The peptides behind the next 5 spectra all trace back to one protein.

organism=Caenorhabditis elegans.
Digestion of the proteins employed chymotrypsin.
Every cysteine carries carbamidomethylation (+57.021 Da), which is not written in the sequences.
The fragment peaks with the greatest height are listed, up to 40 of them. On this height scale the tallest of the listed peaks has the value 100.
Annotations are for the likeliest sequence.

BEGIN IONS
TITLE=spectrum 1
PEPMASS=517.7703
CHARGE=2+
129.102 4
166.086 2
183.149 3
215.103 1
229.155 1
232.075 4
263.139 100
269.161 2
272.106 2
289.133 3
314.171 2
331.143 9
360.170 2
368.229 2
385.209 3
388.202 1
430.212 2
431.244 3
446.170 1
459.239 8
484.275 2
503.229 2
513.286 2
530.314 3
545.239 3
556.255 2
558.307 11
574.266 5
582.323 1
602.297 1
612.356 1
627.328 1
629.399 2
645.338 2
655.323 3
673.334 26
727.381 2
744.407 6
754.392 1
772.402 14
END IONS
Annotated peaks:
166.086: y1
215.103: internal VD
232.075: internal CA
263.139: y2
272.106: b2-NH3
289.133: b2
314.171: internal VVD
331.143: internal CAV
360.170: b3
385.209: internal AVVD
430.212: internal CAVV
431.244: a4
459.239: b4
530.314: a5
558.307: b5
645.338: a6
655.323: b6-H2O
673.334: b6
744.407: a7
754.392: b7-H2O
772.402: b7
Putative peptide: KCAVVDVPF, probability 0.99

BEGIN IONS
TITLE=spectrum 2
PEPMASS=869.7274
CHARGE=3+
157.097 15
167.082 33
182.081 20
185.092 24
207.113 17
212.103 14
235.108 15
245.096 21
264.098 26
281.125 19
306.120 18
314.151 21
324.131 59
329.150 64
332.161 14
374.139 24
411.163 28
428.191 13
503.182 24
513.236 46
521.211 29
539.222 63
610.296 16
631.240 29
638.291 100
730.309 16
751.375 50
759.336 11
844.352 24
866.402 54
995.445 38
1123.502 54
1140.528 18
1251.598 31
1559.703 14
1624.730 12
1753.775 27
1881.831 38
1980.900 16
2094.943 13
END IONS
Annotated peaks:
157.097: internal PS-CO
167.082: internal PS-H2O
182.081: y1
185.092: internal PS
207.113: internal SF-CO
212.103: internal NP
235.108: internal SF
245.096: internal PM(ox)
306.120: b3-H2O
314.151: internal PSF-H2O
324.131: b3
329.150: y2
332.161: internal PSF
374.139: internal PM(ox)E
411.163: b4
503.182: internal PM(ox)EE
513.236: y4
521.211: b5-H2O
539.222: b5
610.296: a6
631.240: internal PM(ox)EEQ
638.291: b6
730.309: internal PM(ox)EEQV
751.375: b7
866.402: b8
995.445: b9
1123.502: b10
1251.598: b11
1624.730: b14
1753.775: b15
1881.831: b16
1980.900: b17
2094.943: b18
Putative peptide: DAHSQVLDEQKPM(ox)EEQVNPSFY, probability 0.99

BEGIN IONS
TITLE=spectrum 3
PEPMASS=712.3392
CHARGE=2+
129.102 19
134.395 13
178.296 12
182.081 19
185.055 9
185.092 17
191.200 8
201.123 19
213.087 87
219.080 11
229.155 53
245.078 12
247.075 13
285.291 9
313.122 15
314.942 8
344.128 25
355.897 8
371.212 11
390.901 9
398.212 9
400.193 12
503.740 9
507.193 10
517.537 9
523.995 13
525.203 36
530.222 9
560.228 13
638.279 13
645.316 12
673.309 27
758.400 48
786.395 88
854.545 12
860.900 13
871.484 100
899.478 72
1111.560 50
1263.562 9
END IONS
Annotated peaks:
182.081: y1
313.122: y2
344.128: internal PDM
400.193: b4
507.193: y4-H2O
525.203: y4
560.228: b5
645.316: a6
673.309: b6
758.400: a7
786.395: b7
871.484: a8
899.478: b8
1111.560: b10
Putative peptide: ARGDCLIIPDMY, probability 0.99

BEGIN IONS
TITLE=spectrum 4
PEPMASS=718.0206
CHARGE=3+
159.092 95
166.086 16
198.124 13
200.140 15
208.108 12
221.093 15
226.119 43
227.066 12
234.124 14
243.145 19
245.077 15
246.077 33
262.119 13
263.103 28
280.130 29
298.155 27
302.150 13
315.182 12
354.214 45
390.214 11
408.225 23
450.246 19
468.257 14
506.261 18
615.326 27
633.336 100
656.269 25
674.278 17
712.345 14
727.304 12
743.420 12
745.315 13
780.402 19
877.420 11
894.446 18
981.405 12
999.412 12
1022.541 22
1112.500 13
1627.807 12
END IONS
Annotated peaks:
159.092: imm W
166.086: y1
200.140: internal AK
226.119: internal PGA
227.066: b2-H2O
243.145: internal KN
245.077: b2
262.119: y2-H2O
263.103: y2-NH3
280.130: y2
302.150: internal FPG
315.182: internal WK
354.214: internal PGAK
390.214: y3-H2O
408.225: y3
468.257: internal PGAKN
633.336: y6
656.269: b5-H2O
674.278: b5
712.345: precursor-NH3^3
727.304: b6-H2O
745.315: b6
780.402: y7
877.420: y8-NH3
894.446: y8
999.412: b9-H2O
1022.541: y9
1112.500: b10-H2O
Putative peptide: EDWKDANGTIKNFPGAKNF, probability 0.99

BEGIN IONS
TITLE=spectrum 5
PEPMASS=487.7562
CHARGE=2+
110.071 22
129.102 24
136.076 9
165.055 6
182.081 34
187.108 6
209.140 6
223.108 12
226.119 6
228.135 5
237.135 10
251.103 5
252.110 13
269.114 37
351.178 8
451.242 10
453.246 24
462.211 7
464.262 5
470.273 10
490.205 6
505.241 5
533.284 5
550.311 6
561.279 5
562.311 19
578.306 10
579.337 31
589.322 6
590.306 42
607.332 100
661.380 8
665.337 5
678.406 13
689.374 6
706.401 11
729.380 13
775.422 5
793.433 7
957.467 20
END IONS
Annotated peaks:
110.071: imm H
136.076: imm Y
182.081: y1
187.108: internal VS
209.140: internal HV-CO
226.119: b2-NH3
228.135: internal NL
237.135: internal HV
251.103: y2-H2O
252.110: internal NH
269.114: y2
351.178: internal NHV
453.246: b4-NH3
464.262: internal LNHV
470.273: b4
505.241: y4
579.337: a5
589.322: b5-H2O
590.306: b5-NH3
607.332: b5
678.406: a6
689.374: b6-NH3
706.401: b6
775.422: b7-H2O
793.433: b7
Putative peptide: KNLNHVSY, probability 0.99

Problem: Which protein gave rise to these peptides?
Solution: Glutamate dehydrogenase (gdh-1, Q23621).

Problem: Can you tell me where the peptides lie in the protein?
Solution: DAHSQVLDEQKPMEEQVNPSFY (23-44), KCAVVDVPF (149-157), EDWKDANGTIKNFPGAKNF (327-345), ARGDCLIIPDMY (399-410), KNLNHVSY (425-432).

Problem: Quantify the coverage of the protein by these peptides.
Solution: Residue count: 70 covered of 536 total (13%).